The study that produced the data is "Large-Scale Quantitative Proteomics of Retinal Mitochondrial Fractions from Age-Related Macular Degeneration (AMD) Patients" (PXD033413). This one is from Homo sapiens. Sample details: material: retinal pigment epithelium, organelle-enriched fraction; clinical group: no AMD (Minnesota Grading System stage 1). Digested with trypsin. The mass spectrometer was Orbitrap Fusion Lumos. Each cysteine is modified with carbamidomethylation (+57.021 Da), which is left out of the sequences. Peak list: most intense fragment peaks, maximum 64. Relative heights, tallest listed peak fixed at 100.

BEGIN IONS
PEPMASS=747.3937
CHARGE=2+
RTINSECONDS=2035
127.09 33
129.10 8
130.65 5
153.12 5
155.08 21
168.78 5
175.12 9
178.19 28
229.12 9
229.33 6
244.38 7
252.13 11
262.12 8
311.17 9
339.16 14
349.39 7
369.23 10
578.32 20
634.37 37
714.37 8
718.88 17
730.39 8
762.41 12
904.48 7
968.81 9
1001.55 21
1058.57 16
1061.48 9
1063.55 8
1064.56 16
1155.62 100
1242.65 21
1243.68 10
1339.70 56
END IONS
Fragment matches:
y1+ +R 175.12
y3+ +PP 369.23
y6+ +PPA 634.37
y10+ 1001.55
y11+ +G 1058.57
y12+ +P 1155.62
y12++ 578.32
y13+ +S 1242.65
y14+ +P 1339.70
y15++ +P 718.88
b2+ +GP 155.08
b3+ +P 252.13
b4+ +S 339.16
a2+ 127.09
a4+ 311.17
Rank 1: GPPSPGPAAQPPAPPR
Estimated probability: 0.99
Chemical formula: C67H104N20O19
Theoretical neutral mass: 1492.7787 Da
Error: -3.9 ppm
Matched intensity: 69%
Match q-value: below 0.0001
Protein: Selenoprotein N (SELENON, Q9NZV5)
Location: 10-25
Taxon: Homo sapiens
Observed mass: 1492.773 Da
Residues whose order the peaks leave open: P7-Q10, P11-A13